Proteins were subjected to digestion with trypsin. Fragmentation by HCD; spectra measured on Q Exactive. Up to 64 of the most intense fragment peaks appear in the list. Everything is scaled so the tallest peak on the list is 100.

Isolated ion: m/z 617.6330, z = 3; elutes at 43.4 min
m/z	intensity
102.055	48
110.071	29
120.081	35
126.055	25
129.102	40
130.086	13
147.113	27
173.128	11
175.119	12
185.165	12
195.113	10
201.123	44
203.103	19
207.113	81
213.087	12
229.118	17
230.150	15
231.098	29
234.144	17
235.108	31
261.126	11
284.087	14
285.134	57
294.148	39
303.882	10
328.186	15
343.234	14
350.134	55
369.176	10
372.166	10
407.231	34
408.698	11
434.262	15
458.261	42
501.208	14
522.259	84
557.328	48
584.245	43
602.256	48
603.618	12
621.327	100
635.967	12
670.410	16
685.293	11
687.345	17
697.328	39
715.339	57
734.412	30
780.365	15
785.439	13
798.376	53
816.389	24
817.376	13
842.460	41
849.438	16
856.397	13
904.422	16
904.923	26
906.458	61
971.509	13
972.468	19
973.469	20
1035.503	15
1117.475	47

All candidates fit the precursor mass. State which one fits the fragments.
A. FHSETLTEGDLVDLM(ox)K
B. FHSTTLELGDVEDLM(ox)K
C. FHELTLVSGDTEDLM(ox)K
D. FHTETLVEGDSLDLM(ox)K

A (FHSETLTEGDLVDLM(ox)K). Totals of matched b and y ions: 17 for A, 10 for B, 5 for C and 5 for D.

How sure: confident, 99%
Peaks accounted for: {"621.327": "y5", "522.259": "y4", "906.458": "y8", "285.134": "b2", "715.339": "b6", "798.376": "b7-H2O", "102.055": "immonium E", "602.256": "b5", "557.328": "y5-CH4SO", "1117.475": "b10", "201.123": "int DL-CO", "584.245": "b5-H2O", "458.261": "y4-CH4SO", "842.460": "y8-CH4SO", "129.102": "y1-H2O", "294.148": "y2", "697.328": "b6-H2O", "120.081": "immonium F", "407.231": "y3", "734.412": "y6", "110.071": "immonium H", "231.098": "int ET", "147.113": "y1", "816.389": "b7", "203.103": "int ET-CO", "229.118": "int DL", "687.345": "a6", "670.410": "y6-CH4SO", "849.438": "y7", "1035.503": "y9", "230.150": "y2-CH4SO", "328.186": "int DLV", "343.234": "y3-CH4SO", "501.208": "b4", "785.439": "y7-CH4SO", "130.086": "y1-NH3", "971.509": "y9-CH4SO", "213.087": "int ET-H2O", "408.698": "b7++", "261.126": "int LM(ox)", "372.166": "b3"}